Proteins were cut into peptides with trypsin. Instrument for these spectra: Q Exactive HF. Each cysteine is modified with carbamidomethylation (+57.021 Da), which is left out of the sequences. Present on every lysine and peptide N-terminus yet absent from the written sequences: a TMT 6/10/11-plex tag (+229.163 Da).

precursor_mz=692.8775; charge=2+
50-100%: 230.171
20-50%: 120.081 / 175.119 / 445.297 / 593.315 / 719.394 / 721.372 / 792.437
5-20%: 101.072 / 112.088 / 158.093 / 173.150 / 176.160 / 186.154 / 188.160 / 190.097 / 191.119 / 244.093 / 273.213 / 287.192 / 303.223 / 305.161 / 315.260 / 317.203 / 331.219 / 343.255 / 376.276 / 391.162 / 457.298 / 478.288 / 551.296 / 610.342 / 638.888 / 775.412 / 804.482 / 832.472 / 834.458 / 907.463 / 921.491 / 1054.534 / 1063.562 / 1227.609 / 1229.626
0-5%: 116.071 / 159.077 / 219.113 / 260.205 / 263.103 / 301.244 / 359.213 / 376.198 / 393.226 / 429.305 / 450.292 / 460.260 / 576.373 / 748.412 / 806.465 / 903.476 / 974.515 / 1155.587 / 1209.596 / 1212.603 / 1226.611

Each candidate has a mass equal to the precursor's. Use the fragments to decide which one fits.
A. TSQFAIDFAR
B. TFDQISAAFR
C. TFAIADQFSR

It is B, TFDQISAAFR. Count the b and y ions that match: 4 for A, 13 for B and 5 for C.

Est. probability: 99%
Annotated peaks: imm. Q (101.072) | imm. R-NH3 (112.088) | imm. F (120.081) | y1-NH3 (158.093) | SA internal (159.077) | y1 (175.119) | AF-CO internal (191.119) | AF internal (219.113) | intact tag (230.171) | DQ internal (244.093) | FD internal (263.103) | a1 (303.223) | y2-NH3 (305.161) | b1 (331.219) | y3-NH3 (376.198) | FDQ internal (391.162) | y3 (393.226) | a2 (450.292) | b2 (478.288) | y5 (551.296) | b3 (593.315) | b4 (721.372) | y7-NH3 (775.412) | y7 (792.437) | a5 (806.465) | b5 (834.458) | b6-H2O (903.476) | y8 (907.463) | b6 (921.491) | b7-H2O (974.515) | y9 (1054.534) | b8 (1063.562)